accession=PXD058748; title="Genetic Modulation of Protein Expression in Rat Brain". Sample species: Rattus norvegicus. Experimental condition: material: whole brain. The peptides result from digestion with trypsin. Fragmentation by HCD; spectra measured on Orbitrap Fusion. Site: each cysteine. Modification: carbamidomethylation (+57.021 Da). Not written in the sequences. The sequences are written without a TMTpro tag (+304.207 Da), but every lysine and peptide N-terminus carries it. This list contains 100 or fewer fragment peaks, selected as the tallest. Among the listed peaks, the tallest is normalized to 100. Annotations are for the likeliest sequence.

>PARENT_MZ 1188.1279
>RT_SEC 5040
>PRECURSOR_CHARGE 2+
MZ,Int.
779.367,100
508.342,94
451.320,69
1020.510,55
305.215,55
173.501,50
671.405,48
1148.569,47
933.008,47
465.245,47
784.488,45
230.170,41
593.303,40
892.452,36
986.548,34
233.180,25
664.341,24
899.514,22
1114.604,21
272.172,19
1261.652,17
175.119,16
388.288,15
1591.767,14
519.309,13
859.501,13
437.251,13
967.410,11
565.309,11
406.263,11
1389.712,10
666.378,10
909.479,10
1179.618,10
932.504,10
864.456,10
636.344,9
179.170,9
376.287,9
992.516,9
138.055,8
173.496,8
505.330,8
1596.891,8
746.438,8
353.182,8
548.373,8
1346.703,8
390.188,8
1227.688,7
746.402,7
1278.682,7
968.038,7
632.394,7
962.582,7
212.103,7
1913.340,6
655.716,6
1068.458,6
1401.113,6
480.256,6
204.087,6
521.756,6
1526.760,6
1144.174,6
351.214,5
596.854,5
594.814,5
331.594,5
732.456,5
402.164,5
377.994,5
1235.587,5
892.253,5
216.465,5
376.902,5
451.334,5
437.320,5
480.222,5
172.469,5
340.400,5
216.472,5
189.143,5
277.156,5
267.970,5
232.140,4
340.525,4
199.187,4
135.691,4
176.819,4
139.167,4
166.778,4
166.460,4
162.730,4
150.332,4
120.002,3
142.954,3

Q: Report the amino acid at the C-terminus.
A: K = lysine.

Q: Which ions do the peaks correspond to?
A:
| m/z | ion |
|---|---|
| 779.367 | b(4) |
| 508.342 | y(2) |
| 451.320 | y(1) |
| 1020.510 | b(6) |
| 305.215 | intact tag |
| 671.405 | y(3) |
| 1148.569 | b(7) |
| 465.245 | b(1) |
| 784.488 | y(4) |
| 593.303 | b(2) |
| 892.452 | b(5) |
| 986.548 | y(6) |
| 664.341 | b(3) |
| 899.514 | y(5) |
| 1114.604 | y(7) |
| 1261.652 | b(8) |
| 1591.767 | b(11) |
| 437.251 | a(1) |
| 565.309 | a(2) |
| 1389.712 | b(9) |
| 1179.618 | p-NH3^2 |
| 864.456 | a(5) |
| 636.344 | a(3) |
| 992.516 | a(6) |
| 1596.891 | y(11) |
| 1227.688 | y(8) |
| 277.156 | internal-LY |

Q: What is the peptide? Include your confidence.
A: CQADLQQLQSDLYGK
Match probability: 99%

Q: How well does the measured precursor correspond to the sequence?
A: The theoretical m/z is 1188.1297, which gives an error of -1.5 ppm.